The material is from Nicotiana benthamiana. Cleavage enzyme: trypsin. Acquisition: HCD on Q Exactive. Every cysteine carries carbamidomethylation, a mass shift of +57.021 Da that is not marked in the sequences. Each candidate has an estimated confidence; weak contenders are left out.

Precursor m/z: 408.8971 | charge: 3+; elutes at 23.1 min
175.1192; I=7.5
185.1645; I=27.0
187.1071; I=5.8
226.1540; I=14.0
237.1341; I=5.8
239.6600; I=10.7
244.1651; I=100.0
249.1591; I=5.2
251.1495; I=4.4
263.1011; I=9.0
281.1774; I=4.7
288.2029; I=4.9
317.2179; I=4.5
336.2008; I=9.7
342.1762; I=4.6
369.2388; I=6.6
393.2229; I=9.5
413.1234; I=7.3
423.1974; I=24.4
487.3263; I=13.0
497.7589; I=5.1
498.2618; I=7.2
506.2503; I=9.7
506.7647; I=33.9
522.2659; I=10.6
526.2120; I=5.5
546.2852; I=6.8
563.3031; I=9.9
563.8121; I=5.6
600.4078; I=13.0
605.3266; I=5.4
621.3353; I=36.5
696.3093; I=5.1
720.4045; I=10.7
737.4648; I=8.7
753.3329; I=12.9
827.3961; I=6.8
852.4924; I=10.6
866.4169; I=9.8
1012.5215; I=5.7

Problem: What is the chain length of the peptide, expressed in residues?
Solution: 11 residues.

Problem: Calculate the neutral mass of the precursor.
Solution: Using (m/z − 1.00728) × 3, the mass is 1223.669 Da.

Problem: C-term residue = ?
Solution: Lysine (K)

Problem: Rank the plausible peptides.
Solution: VICDHLGLGIK, 0.99

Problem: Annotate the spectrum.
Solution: [(317.2179, "y3"), (487.3263, "y5"), (244.1651, "y5^2+"), (600.4078, "y6"), (737.4648, "y7"), (369.2388, "y7^2+"), (852.4924, "y8"), (1012.5215, "y9"), (506.7647, "y9^2+"), (563.3031, "y10^2+"), (497.7589, "y9-H2O^2+"), (185.1645, "a2"), (251.1495, "internal HL"), (413.1234, "internal CDH"), (423.1974, "internal DHLG")]

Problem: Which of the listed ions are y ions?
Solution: y3, y5, y6, y7, y8, y9 and y10.